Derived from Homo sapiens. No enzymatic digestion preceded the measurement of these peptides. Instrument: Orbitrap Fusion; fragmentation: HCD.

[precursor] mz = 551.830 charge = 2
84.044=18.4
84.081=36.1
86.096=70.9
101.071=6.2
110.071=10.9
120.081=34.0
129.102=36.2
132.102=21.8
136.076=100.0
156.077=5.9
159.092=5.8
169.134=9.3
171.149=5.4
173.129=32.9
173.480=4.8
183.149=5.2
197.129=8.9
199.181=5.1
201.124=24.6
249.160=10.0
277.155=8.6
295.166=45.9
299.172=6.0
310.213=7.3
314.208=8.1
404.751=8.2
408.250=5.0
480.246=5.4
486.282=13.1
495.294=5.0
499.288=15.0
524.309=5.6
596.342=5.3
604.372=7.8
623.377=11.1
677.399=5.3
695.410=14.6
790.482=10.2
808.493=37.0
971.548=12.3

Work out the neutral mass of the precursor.
With 1.00728 as the proton mass, (m/z − 1.00728) × 2 = 1101.645 Da.

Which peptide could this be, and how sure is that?
TVIANPVLYL
How sure: 99%

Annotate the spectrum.
immonium L/I at 86.10 | y1 at 132.10 | immonium Y at 136.08 | PV-CO internal at 169.13 | a2 at 173.13 | PV internal at 197.13 | b2 at 201.12 | y2-H2O at 277.16 | y2 at 295.17 | IAN internal at 299.17 | PVL internal at 310.21 | b3 at 314.21 | y3 at 408.25 | b5 at 499.29 | b6 at 596.34 | y5 at 604.37 | b7-H2O at 677.40 | b7 at 695.41 | b8-H2O at 790.48 | b8 at 808.49

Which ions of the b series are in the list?
b2, b3, b5, b6, b7 and b8.

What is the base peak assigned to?
That peak, m/z 136.076, is immonium Y: the immonium ion of tyrosine.